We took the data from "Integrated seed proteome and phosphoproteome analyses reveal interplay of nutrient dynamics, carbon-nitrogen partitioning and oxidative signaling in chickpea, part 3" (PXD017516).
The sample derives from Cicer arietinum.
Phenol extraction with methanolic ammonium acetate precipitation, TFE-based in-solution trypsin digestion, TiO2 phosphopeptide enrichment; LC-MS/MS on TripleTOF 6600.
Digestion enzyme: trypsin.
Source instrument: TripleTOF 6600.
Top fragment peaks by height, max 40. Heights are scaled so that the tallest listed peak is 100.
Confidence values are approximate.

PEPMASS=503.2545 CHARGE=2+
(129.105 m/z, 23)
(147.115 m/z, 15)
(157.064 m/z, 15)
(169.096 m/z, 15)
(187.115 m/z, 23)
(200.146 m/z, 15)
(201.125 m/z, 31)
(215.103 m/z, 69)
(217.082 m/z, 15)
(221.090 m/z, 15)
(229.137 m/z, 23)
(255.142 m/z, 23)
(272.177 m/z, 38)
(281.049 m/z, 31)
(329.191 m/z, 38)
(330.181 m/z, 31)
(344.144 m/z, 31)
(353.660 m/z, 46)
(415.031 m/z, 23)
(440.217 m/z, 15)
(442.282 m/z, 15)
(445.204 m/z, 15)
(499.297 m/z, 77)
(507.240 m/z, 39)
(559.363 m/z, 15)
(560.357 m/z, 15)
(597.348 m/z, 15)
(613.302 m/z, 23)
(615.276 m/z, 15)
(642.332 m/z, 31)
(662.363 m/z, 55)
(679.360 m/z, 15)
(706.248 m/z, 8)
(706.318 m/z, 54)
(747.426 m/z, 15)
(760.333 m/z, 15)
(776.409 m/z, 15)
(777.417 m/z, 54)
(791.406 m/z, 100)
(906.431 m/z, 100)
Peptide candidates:
* VDEYGLGPR 99%
Chemical formula: C44H68N12O15
Calculated monoisotopic mass: 1004.4927 Da
Precursor error: +1.7 ppm
Matched intensity: 47%
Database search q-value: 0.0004
Measured neutral mass: 1004.494 Da
Order not fixed by the main ion series: P8-R9
Peak annotations: 215.103 is b2, 221.090 is int(YG), 255.142 is y2-NH3, 272.177 is y2, 329.191 is y3, 344.144 is b3, 442.282 is y4, 445.204 is y8-NH3^2, 499.297 is y5, 662.363 is y6, 791.406 is y7, 906.431 is y8